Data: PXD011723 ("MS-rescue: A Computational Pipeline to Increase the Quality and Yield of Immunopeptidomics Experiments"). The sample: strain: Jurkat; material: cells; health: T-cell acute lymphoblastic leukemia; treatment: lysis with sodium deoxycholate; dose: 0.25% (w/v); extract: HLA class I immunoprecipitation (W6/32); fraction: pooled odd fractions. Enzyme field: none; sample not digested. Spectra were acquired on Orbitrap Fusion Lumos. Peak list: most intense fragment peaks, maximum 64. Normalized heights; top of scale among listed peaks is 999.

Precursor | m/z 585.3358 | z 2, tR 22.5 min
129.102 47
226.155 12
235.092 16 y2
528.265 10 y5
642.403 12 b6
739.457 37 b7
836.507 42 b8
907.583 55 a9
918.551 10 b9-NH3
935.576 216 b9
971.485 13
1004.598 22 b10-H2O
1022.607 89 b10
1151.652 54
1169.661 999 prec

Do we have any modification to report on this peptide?
No reportable modification.

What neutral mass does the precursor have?
1168.657 Da. Working: subtract the proton mass 1.00728 from the m/z, then multiply by 2.

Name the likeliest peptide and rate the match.
1. KRKATGPPVSE (confidence 99%)

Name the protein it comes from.
Histone H1.5 (H1-5, P16401), residues 35 to 45.

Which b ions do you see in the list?
b6, b7, b8, b9 and b10.